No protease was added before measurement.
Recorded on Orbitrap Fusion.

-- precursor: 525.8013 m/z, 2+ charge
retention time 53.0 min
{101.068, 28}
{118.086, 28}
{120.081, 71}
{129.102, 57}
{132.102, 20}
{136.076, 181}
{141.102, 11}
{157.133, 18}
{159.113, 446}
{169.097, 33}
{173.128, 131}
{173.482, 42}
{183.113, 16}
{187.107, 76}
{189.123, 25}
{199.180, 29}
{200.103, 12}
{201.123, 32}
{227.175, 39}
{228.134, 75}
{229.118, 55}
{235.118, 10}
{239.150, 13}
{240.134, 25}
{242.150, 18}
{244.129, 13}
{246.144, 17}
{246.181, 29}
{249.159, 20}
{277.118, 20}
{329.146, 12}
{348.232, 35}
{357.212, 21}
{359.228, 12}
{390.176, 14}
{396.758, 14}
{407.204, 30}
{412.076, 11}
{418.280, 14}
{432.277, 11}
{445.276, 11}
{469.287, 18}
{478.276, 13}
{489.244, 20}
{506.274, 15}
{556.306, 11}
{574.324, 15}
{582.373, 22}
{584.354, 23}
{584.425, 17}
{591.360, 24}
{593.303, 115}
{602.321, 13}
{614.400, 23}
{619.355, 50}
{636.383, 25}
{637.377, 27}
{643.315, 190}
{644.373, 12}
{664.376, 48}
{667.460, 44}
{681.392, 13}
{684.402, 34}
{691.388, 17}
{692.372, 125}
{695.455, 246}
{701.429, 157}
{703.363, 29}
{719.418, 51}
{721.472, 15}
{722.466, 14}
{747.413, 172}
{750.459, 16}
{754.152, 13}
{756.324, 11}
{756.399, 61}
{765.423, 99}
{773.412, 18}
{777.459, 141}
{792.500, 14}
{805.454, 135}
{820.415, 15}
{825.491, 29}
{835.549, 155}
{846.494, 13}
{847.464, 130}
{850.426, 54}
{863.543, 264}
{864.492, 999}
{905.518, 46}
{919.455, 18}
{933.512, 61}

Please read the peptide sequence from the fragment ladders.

Precursor neutral mass is 1049.588 Da (m/z 525.8013, charge state 2+).

Here is the y series, read from the C-terminus and starting from water plus a proton (19.018):
y1 118.086: +99.068 = V
y2 246.144: +128.058 = Q
y3 359.228: +113.084 = L/I
y5 614.400: +255.172 = a gap, perhaps R + V
y6 701.429: +87.029 = S
y7 864.492: +163.063 = Y
Taking the last y ion from MH+ leaves 186.10 = a gap, perhaps S + V

The b ions, taken from the N-terminus, build up from a proton (1.007):
b2 187.107: +186.100 = a gap, perhaps S + V
b(n) 593.303: +406.196 = an unassigned stretch
b(n) 692.372: +99.069 = V
b(n) 805.454: +113.082 = L/I
b(n) 933.512: +128.058 = Q
From the end of the b ladder to the whole peptide (MH+, less water): 99.07 = V

From b 593.303, y 614.400 and the neutral mass: 156.10 = R

These steps get as far as (186.100 Da)YSRVLQV, leaving the gaps open. Leu and Ile weigh the same, so both are written L.

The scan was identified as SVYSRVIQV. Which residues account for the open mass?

SV weighs 186.100, for the gap of 186.100.
Peptide mass: 1049.587 Da (calculated).

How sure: very strong
Assignments: y1 (118.09) | y2 (246.14) | y3 (359.23) | y5 (614.40) | y6 (701.43) | y7 (864.49) | b2 (187.11) | b5 (593.30) | b6 (692.37) | b7 (805.45) | b8 (933.51) | y2-H2O (228.13) | y2-NH3 (229.12) | y6-NH3 (684.40) | y7-NH3 (847.46) | b2-H2O (169.10) | a2 (159.11) | a6 (664.38) | a7 (777.46) | a8 (905.52) | internal IQ (242.15) | internal YSR (407.20) | internal VYSR (506.27) | imm(Y) (136.08)